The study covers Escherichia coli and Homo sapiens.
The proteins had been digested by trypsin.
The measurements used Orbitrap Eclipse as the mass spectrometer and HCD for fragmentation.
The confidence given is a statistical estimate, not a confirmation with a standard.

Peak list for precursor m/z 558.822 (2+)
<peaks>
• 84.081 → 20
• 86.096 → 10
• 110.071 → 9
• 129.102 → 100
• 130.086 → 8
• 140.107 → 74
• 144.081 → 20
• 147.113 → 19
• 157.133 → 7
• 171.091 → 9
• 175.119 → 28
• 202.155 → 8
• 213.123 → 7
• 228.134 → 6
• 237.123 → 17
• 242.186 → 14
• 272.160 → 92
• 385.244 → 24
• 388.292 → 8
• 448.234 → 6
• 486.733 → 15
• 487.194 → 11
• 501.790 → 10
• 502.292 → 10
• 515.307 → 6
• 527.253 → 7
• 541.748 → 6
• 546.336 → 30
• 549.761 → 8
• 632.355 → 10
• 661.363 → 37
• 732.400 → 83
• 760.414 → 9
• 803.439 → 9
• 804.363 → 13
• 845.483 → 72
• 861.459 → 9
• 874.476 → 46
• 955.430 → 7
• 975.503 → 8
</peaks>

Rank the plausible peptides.
SK[Propionyl]IADGSVKR
Match confidence: 90%

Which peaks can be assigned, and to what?
175.119	y1
546.336	y5
661.363	y6
732.400	y7
845.483	y8
515.307	y9²⁺
272.160	b2
385.244	b3
84.081	immonium K-NH3
86.096	immonium L/I